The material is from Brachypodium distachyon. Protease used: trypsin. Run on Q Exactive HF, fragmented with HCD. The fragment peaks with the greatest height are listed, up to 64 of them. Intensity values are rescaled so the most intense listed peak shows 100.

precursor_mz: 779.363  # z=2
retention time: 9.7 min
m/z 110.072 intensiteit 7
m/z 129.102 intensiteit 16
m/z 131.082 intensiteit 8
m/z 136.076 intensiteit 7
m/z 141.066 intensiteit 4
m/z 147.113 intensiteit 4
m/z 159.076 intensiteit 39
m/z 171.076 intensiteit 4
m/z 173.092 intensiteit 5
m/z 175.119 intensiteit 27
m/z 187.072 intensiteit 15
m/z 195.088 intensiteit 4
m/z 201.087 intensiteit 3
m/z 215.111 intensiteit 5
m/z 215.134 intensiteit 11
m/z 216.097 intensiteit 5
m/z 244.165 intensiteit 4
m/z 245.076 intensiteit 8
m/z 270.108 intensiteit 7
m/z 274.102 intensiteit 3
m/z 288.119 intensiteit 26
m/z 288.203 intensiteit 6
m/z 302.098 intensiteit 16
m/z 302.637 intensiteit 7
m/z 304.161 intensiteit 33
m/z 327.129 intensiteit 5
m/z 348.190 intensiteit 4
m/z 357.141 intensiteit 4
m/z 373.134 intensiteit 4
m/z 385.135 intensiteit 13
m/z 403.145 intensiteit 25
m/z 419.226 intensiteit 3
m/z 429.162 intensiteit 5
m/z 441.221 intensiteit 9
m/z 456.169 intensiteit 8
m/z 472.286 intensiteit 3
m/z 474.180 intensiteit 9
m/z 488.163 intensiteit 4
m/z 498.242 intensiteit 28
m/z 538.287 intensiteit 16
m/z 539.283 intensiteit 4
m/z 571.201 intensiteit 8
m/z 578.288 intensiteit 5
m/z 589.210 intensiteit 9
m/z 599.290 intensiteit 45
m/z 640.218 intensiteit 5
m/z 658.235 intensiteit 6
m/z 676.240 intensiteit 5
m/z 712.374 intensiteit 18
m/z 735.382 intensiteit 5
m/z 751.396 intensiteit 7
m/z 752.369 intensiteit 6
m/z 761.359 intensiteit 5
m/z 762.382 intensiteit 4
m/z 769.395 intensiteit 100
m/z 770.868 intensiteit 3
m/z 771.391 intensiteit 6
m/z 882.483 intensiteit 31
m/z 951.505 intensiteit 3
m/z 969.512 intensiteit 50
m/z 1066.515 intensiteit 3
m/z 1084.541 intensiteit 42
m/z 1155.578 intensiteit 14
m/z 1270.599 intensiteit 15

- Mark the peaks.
  110.07 (immonium H); 131.08 (a2); 141.07 (b2-H2O); 159.08 (b2); 175.12 (y1); 187.07 (int GE); 195.09 (int GH); 245.08 (int ED); 270.11 (b3-H2O); 274.10 (int ADS); 288.12 (b3); 302.10 (int GED); 304.16 (y2); 373.13 (int GEDA); 385.14 (b4-H2O); 403.15 (b4); 441.22 (y3); 456.17 (b5-H2O); 474.18 (b5); 498.24 (y4); 571.20 (b6-H2O); 578.29 (y11²⁺); 589.21 (b6); 599.29 (y5); 658.24 (b7-H2O); 676.24 (b7); 712.37 (y6); 752.37 (y7-NH3); 769.40 (y7); 882.48 (y8); 951.51 (y9-H2O); 969.51 (y9); 1084.54 (y10); 1155.58 (y11); 1270.60 (y12)

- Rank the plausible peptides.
  1. TGEDADSLGLTGHER, probability 0.99

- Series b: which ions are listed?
  b2, b3, b4, b5, b6 and b7.

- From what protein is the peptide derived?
  Aconitate hydratase (LOC100838918, A0A0Q3F6L1), residues 912 to 926.

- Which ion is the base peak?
  At m/z 769.395: y7, corresponding to the last 7 residues (GLTGHER), charge 1+.